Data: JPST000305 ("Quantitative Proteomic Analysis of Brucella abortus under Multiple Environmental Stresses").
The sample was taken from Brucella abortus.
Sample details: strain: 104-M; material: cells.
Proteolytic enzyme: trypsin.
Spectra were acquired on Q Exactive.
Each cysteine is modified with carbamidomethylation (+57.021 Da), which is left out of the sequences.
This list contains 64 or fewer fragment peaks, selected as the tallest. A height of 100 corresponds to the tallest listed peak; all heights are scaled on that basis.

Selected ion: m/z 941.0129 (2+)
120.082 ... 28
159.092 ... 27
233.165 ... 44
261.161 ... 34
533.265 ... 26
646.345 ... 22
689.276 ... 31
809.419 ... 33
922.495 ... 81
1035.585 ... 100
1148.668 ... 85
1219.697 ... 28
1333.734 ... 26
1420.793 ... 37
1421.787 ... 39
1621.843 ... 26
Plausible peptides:
  FLAESNAILLYLAEGTR, 99%
Calculated monoisotopic mass: 1880.0044 Da
Backbone bonds with an ion: 10 of 16
Protein match: Glutathione S-transferase family protein (BruAb1_1487, Q57C19)
Observed mass: 1880.011 Da
Residues the ladder does not order: F1-L2, A3-E4, A13-R17
Identified fragments: imm F 120.082, a(2) 233.165, b(2) 261.161, y(5) 533.265, y(6) 646.345, y(7) 809.419, y(8) 922.495, y(9) 1035.585, y(10) 1148.668, y(11) 1219.697, y(12) 1333.734, y(13) 1420.793, y(13) M+1 1421.787